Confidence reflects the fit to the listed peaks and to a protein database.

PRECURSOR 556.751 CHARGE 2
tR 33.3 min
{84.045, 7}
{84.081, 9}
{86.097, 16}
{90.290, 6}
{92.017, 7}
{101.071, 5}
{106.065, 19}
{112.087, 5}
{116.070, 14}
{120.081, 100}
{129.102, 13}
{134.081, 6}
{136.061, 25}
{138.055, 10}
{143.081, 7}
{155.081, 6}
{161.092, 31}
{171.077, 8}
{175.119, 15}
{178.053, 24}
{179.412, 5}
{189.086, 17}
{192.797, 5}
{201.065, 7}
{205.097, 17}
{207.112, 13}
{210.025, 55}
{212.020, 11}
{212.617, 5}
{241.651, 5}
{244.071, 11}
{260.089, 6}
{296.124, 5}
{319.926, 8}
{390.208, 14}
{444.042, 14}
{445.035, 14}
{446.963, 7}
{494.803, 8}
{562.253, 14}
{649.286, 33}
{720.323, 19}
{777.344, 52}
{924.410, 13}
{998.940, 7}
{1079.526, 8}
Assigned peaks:
Q-NH3 immonium	84.045
Q immonium	101.071
R-NH3 immonium	112.087
F immonium	120.081
a2	161.092
b2-H2O	171.077
y1	175.119
b2	189.086
internal FG	205.097
internal SGD	260.089
y3	390.208
y5	562.253
y6	649.286
y7	720.323
y8	777.344
y9	924.410
Candidates:
#1 TSFGASGDQSR (confident)
Molecular formula: C44H69N15O19; Matched intensity: 50%; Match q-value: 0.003; Protein match: Sulfate-binding protein (MSMEG_4533, A0R0W7); Residues: 83-93; Neutral mass: 1111.487 Da; Residues whose order the peaks leave open: T1-S2, G7-D8, Q9-S10

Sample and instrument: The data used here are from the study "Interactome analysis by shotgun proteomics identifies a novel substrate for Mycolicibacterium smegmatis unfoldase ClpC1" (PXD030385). The sample comes from Mycolicibacterium smegmatis MC2 155. Recorded for this sample: strain: MC2155; treatment: anti-FLAG co-immunoprecipitation. Digest: trypsin. Instrument used: Q Exactive.